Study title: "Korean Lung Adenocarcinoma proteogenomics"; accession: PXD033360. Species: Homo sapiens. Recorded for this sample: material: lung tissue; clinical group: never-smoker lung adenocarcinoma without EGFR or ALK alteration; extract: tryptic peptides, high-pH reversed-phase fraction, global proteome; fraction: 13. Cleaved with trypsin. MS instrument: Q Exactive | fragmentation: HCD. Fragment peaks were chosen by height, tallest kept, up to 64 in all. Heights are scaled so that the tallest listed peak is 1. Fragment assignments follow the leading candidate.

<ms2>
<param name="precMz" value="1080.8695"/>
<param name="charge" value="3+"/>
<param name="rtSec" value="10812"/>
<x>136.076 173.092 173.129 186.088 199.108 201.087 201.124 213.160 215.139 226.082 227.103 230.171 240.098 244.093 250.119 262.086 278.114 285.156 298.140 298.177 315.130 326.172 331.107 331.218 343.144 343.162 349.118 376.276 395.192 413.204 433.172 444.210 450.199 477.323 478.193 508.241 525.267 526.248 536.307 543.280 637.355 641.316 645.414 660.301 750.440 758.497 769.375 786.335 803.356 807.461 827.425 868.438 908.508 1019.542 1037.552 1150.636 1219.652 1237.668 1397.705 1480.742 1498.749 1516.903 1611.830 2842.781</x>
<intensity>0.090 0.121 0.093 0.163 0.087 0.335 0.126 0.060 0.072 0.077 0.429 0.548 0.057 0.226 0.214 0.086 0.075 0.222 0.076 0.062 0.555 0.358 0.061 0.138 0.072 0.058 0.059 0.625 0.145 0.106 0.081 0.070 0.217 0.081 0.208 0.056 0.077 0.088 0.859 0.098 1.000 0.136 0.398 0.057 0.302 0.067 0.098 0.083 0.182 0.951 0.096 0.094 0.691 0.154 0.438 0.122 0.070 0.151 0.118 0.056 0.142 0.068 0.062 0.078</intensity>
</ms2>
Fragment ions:
* 376.28 = y_1
* 536.31 = y_2
* 637.36 = y_3
* 750.44 = y_4
* 807.46 = y_5
* 908.51 = y_6
* 1037.55 = y_7
* 1150.64 = y_8
* 1237.67 = y_9
* 1397.71 = y_10
* 1498.75 = y_11
* 1611.83 = y_12
* 201.09 = b_2
* 315.13 = b_3
* 478.19 = b_4
* 803.36 = b_7
* 1019.54 = y_7-H2O
* 1219.65 = y_9-H2O
* 1480.74 = y_11-H2O
* 786.34 = b_7-NH3
* 173.09 = a_2
* 450.20 = a_4
* 173.13 = int(SI-CO)
* 186.09 = int(GQ)
* 199.11 = int(PE-CO)
* 201.12 = int(SI)
* 213.16 = int(VL)
* 215.14 = int(LT)
* 226.08 = int(EN-H2O)
* 227.10 = int(PE)
* 244.09 = int(EN)
* 250.12 = int(NY-CO)
* 262.09 = int(TC(cam))
* 278.11 = int(NY)
* 285.16 = int(QVG)
* 326.17 = int(PEV)
* 331.11 = int(TC(cam)S-H2O)
* 343.16 = int(DQV)
* 349.12 = int(TC(cam)S)
* 413.20 = int(PEVS)
* 444.21 = int(SIDQ)
* 641.32 = int(PEVSID)
* 136.08 = Imm-Y
* 230.17 = intact tag
Peptide call: AENYPEVSIDQVGQVLTC(cam)SLETGLTC(cam)K(tmt) (confident, 99%)
Mods: carbamidomethylation on C18, carbamidomethylation on C26 and a TMT 6/10/11-plex tag on K27 | Share of listed intensity explained: 85% | From protein: Mucin-5B (MUC5B, Q9HC84) | Protein's organism: Homo sapiens | Measured neutral mass: 3239.587 Da